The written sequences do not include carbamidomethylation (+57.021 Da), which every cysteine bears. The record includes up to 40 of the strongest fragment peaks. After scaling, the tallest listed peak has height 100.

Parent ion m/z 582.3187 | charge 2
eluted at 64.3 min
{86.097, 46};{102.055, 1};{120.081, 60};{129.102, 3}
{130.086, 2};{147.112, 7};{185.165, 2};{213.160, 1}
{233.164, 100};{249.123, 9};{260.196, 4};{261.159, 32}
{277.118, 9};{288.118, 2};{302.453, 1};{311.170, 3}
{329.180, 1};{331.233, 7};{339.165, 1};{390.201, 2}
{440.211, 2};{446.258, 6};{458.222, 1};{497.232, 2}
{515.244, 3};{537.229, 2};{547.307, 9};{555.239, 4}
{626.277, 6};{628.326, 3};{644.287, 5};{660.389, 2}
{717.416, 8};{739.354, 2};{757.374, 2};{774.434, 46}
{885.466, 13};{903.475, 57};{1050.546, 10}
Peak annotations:
147.112 y1 +K
260.196 y2 +I
331.233 y3 +A
446.258 y4 +D
547.307 y5 +T
660.389 y6 +L
717.416 y7 +G
774.434 y8 +G
903.475 y9 +E
1050.546 y10 +F
261.159 b2 +LF
390.201 b3 +E
129.102 y1-18
130.086 y1-17
885.466 y9-18
233.164 a2
249.123 internal-FE-28
277.118 internal-FE
288.118 internal-TDA
329.180 internal-GGLT
86.097 immonium L/I
102.055 immonium E
120.081 immonium F
Putative peptide: LFEGGLTDAIK (0.99)
Mods: none
Calculated monoisotopic mass: 1162.6234 Da
Mass error: -0.5 ppm
Share of listed intensity explained: 91%
Cleavages seen: 10 of 10
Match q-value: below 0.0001
Source protein: Troponin T (A0A7M7QA75)
Species: Nasonia vitripennis
Neutral mass: 1162.623 Da
Residues the ladder does not order: none

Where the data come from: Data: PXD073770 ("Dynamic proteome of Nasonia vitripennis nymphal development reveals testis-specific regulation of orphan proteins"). The sample comes from Nasonia vitripennis. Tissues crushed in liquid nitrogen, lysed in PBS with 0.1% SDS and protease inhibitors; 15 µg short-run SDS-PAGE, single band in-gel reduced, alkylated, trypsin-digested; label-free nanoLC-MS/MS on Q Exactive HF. Digestion of the proteins employed trypsin. Data acquired on Q Exactive HF.